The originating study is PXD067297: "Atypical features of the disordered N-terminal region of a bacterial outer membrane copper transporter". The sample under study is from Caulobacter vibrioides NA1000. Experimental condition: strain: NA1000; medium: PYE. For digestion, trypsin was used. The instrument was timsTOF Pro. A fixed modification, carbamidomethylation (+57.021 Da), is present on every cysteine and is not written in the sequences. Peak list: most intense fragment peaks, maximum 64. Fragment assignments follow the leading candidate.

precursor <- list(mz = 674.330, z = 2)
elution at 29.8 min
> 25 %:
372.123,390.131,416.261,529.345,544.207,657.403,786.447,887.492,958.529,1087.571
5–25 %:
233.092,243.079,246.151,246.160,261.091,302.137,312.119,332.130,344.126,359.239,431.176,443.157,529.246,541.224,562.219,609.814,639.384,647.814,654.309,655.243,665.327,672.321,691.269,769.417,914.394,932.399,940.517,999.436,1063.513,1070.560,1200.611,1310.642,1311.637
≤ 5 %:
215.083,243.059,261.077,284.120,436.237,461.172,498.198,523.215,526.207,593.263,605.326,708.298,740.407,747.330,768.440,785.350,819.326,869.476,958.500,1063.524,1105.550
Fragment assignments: 233.092 is a2; 243.079 is b2-H2O; 246.160 is y2; 261.091 is b2; 302.137 is internal EAT; 332.130 is internal MEA; 359.239 is y3; 372.123 is b3-H2O; 390.131 is b3; 416.261 is y4; 431.176 is internal EATE; 443.157 is b4-H2O; 461.172 is b4; 529.345 is y5; 544.207 is b5-H2O; 562.219 is b5; 609.814 is y11²⁺; 657.403 is y6; 665.327 is parent-H2O²⁺; 691.269 is b6; 768.440 is y7-H2O; 769.417 is y7-NH3; 786.447 is y7; 819.326 is b7; 869.476 is y8-H2O; 887.492 is y8; 914.394 is b8-H2O; 932.399 is b8; 940.517 is y9-H2O; 958.529 is y9; 1070.560 is y10-NH3; 1087.571 is y10; 1200.611 is y11-H2O
Proposed peptide: EMEATEQLGLAR (very strong)
Mods: none; Elemental formula: C55H94N16O21S; Matched intensity: 77%; Precursor neutral mass: 1346.645 Da